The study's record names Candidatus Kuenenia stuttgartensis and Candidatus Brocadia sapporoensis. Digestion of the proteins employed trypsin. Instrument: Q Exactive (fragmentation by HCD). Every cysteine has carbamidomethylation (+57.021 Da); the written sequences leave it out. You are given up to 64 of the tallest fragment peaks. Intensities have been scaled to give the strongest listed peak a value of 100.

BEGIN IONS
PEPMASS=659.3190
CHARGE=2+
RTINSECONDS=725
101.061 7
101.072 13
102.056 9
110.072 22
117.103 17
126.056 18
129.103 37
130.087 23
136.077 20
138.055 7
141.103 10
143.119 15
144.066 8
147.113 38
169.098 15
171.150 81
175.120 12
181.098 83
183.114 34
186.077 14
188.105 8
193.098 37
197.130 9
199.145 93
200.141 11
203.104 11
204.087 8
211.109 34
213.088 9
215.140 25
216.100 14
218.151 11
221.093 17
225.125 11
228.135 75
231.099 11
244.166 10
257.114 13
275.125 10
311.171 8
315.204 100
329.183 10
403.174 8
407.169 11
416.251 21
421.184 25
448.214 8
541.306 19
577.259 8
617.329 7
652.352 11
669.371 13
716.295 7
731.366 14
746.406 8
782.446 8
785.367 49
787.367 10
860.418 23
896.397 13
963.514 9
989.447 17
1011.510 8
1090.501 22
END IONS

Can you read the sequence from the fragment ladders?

The precursor at m/z 659.3190 with charge 2+ has a neutral mass of 1316.623 Da.

y series, read from the C-terminus, beginning at water plus a proton (19.018):
y1 147.113: +128.095 = K
y2 218.151: +71.038 = A
y3 315.204: +97.053 = P
y4 416.251: +101.047 = T
y6 617.329: +201.078 = a mass that would fit N + S
y7 731.366: +114.037 = N
y8 860.418: +129.052 = E
y9 989.447: +129.029 = E
y10 1090.501: +101.054 = T
End of the y ladder to MH+: 227.13 = a mass that would fit A + R, or L/I + N, or Q + V

b series (read from the N-terminus; start 1.007, a proton):
b2 228.135: +227.128 = a mass that would fit A + R, or L/I + N, or Q + V
b3 329.183: +101.048 = T

Sequence with mass gaps: [gap 227.128]TEEN[gap 201.078]TPAK.

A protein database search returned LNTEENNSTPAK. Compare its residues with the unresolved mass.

- LN: calculated 227.127, observed 227.128
- NS: calculated 201.075, observed 201.078
The peptide's calculated mass is 1316.621 Da.

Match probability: 99%
Marked peaks:
147.113: y1
218.151: y2
315.204: y3
416.251: y4
617.329: y6
731.366: y7
860.418: y8
989.447: y9
1090.501: y10
228.135: b2
329.183: b3
129.103: y1-H2O
130.087: y1-NH3
211.109: b2-NH3
311.171: b3-H2O
200.141: a2
102.056: immonium E